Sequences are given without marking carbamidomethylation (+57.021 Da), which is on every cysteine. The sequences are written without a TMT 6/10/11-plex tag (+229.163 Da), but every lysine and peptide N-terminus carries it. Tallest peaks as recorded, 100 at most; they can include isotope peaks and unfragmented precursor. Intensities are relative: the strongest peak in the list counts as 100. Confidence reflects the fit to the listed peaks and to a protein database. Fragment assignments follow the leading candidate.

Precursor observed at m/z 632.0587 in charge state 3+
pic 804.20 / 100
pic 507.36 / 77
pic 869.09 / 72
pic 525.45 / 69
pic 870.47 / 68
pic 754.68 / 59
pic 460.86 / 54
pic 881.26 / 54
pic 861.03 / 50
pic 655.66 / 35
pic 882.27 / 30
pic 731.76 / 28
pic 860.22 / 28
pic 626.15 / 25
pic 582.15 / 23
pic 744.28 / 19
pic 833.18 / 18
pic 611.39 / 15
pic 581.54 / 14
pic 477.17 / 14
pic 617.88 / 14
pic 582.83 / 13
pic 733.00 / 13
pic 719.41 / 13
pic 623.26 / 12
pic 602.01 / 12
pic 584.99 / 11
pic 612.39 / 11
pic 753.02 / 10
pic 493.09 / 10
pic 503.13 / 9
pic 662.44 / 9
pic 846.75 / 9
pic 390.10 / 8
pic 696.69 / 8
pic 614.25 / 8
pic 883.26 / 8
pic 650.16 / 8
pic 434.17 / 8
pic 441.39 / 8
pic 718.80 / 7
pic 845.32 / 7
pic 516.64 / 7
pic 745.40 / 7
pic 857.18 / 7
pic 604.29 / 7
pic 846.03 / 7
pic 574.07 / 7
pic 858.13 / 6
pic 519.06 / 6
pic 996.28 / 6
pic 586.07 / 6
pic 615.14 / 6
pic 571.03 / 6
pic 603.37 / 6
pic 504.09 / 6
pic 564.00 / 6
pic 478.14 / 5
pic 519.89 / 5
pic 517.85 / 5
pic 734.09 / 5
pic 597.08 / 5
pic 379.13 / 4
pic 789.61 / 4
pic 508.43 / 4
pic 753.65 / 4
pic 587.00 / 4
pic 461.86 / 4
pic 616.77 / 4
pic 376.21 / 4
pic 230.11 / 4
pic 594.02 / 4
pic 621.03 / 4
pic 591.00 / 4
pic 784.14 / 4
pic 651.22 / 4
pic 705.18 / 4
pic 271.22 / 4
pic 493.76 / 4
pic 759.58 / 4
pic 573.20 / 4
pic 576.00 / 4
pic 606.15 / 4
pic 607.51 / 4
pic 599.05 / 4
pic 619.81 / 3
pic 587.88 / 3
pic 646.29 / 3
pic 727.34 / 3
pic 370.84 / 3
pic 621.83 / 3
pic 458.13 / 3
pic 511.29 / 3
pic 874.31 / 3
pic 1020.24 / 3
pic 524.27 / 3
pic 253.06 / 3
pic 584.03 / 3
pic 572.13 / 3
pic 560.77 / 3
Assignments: 696.69: y(13) 2+, 753.02: y(14) 2+, 390.10: b(1), 503.13: b(2), 744.28: b(4), 507.36: b(6) 2+, 662.44: b(10) 2+, 719.41: b(11) 2+, 754.68: b(12) 2+, 804.20: b(13) 2+, 861.03: b(14) 2+, 603.37: a(3), 626.15: p-H2O 3+, 745.40: b(4) 13C
Suggested sequence: CLQLLRPGGVLAVLR
Chance of being right: 99%
Modified residues: only the fixed ones
Monoisotopic mass: 1893.1549 Da
Precursor error: -0.3 ppm
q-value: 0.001
Species: Mus musculus
Neutral mass: 1893.154 Da
Order taken from the database: Q3-L4, L5-R6, P7-V10

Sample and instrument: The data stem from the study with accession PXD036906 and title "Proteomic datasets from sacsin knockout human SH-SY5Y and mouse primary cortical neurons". Sample: Mus musculus. Digestion of the proteins employed trypsin. Precursor fragmentation: CID. Low-resolution MS/MS; allow 0.5 m/z on fragment masses.